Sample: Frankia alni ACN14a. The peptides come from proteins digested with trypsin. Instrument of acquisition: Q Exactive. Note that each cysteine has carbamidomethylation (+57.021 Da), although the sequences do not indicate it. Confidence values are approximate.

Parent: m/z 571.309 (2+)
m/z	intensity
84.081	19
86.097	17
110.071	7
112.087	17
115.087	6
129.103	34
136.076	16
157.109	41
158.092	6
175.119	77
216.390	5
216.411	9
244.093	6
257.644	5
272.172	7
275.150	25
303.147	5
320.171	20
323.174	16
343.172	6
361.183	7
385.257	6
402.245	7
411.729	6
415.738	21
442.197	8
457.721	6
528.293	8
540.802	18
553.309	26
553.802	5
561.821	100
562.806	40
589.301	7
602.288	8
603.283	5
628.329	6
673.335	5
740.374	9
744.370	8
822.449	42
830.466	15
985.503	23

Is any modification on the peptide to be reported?
No modification to report.

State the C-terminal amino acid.
R, arginine.

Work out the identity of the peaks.
175.119 y1, 402.245 y3, 822.449 y7, 411.729 y7++, 985.503 y8, 320.171 b2, 257.644 b4++, 740.374 b6, 157.109 y1-H2O, 158.092 y1-NH3, 303.147 b2-NH3, 562.806 precursor-NH3++, 112.087 imm R-NH3, 136.076 imm Y

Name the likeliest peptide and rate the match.
RYPPPEQVR - 99%

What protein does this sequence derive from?
Lysine decarboxylase family protein (FRAAL6100, Q0RCV0), residues 65 to 73.

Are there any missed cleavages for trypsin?
1 in total, after R1.

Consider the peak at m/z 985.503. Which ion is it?
The peak at m/z 985.503 comes from y8, that is, the last 8 residues (YPPPEQVR), charge 1+.